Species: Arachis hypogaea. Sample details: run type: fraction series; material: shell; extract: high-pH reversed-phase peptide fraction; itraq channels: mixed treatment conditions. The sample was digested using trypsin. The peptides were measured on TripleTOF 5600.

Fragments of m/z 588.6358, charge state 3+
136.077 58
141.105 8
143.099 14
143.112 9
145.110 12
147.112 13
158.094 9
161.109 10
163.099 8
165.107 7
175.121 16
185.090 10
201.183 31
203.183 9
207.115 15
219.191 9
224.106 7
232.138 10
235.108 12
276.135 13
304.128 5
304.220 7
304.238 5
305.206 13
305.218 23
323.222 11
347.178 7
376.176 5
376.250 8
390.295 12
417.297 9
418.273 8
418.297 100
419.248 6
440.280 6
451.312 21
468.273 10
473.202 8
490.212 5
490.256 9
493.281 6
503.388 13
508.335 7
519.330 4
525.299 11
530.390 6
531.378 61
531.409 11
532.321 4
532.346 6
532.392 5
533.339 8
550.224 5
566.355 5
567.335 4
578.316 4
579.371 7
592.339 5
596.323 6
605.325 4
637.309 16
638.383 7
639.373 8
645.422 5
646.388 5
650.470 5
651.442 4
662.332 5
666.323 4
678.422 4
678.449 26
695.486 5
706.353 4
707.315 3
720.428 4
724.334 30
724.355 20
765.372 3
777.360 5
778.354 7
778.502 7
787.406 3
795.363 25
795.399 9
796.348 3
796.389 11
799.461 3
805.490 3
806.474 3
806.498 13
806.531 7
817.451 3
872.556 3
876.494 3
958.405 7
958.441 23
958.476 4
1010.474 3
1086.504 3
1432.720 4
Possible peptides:
- (+304.21)-LIFQYASFNNSR - very high
Theoretical neutral mass: 1762.9309 Da; Bonds covered: 8 of 11; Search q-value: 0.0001; Precursor neutral mass: 1762.886 Da
Fragment matches:
* 418.297 = b1
* 531.378 = b2
* 136.077 = Imm-Y
* 724.334 = y6
* 678.449 = b3
* 795.363 = y7
* 958.441 = y8
* 175.121 = y1
* 637.309 = y5
* 207.115 = internal YA-CO
* 503.388 = a2
* 276.135 = internal FQ
* 806.498 = b4
* 390.295 = a1
* 235.108 = internal YA
* 158.094 = y1-NH3
* 473.202 = y4-NH3
* 778.354 = y7-NH3
* 777.360 = y7-H2O
* 1086.504 = y9
* 707.315 = y6-NH3